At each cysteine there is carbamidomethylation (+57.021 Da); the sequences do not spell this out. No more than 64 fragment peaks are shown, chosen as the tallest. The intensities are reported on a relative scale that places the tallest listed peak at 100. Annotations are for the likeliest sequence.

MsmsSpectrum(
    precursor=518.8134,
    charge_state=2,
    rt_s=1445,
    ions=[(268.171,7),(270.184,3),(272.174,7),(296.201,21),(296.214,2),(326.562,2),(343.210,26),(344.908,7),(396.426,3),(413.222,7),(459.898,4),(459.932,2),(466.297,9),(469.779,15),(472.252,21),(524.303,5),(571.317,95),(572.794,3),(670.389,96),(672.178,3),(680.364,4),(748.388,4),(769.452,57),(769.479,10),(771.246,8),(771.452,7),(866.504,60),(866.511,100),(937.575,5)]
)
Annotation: y2 +PR (272.174); y3 +A (343.210); y4 +E (472.252); y5 +V (571.317); y6 +V (670.389); y7 +V (769.452); y8 +P (866.511); b3 +VAP (268.171); b5 +VV (466.297)
Likeliest peptide: VAPVVVEAPR, probability 0.99
Formula: C47H81N13O13; Calculated monoisotopic mass: 1035.6077 Da; Bond coverage: 7 of 9; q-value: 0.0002; Source protein: Iron-regulated outer membrane virulence protein (CCNA_01196, A0A0H3C8V7); Organism: Caulobacter vibrioides; Observed mass: 1035.612 Da; Residues whose order the peaks leave open: V1-A2, P9-R10

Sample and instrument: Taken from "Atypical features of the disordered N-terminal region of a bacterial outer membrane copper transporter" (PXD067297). The sample analysed here came from Caulobacter vibrioides NA1000. Recorded for this sample: strain: NA1000; medium: PYE. Proteins were proteolysed with trypsin. Measured on timsTOF Pro.